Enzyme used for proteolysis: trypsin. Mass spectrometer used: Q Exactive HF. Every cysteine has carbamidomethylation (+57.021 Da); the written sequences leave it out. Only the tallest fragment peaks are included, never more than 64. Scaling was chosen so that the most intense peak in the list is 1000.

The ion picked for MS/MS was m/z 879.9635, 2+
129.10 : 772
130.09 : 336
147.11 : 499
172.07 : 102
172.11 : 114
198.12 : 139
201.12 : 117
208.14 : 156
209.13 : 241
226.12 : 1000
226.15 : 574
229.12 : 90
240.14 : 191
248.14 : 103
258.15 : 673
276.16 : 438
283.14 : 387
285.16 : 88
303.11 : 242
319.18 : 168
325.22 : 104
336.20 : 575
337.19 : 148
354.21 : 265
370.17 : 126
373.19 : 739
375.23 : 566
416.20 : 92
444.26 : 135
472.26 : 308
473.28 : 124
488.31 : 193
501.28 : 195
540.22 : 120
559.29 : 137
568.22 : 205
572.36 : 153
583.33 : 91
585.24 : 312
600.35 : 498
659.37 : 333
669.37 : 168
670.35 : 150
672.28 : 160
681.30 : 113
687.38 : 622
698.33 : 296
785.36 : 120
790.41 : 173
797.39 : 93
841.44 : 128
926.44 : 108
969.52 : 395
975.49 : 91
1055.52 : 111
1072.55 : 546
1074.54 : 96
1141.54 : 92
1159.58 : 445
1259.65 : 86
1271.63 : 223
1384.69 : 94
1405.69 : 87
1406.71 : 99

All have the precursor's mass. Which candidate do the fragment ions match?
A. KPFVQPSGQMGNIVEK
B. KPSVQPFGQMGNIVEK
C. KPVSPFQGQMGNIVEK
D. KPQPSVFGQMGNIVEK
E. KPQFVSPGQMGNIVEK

Chosen: E (KPQFVSPGQMGNIVEK).

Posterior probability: 99%
Assignments: y1-H2O (129.10) | y1-NH3 (130.09) | y1 (147.11) | int GN (172.07) | int PQ-CO (198.12) | int VE-CO (201.12) | b2-H2O (208.14) | b2-NH3 (209.13) | int PQ (226.12) | b2 (226.15) | int VE (229.12) | y2-H2O (258.15) | y2 (276.16) | int PGQ (283.14) | int GNI (285.16) | int MGN (303.11) | b3-H2O (336.20) | b3-NH3 (337.19) | b3 (354.21) | int SPGQ (370.17) | int PQF (373.19) | y3 (375.23) | int MGNI (416.20) | int PQFV (472.26) | y4 (488.31) | b4 (501.28) | int PQFVS (559.29) | a5 (572.36) | b5-NH3 (583.33) | int PGQMGN (585.24) | b5 (600.35) | y6 (659.37) | b6-H2O (669.37) | b6-NH3 (670.35) | b6 (687.38) | y7 (790.41) | b8 (841.44) | b9 (969.52) | y9 (975.49) | y10-NH3 (1055.52) | y10 (1072.55) | y11 (1159.58) | b12 (1271.63) | b13 (1384.69) | y13 (1405.69)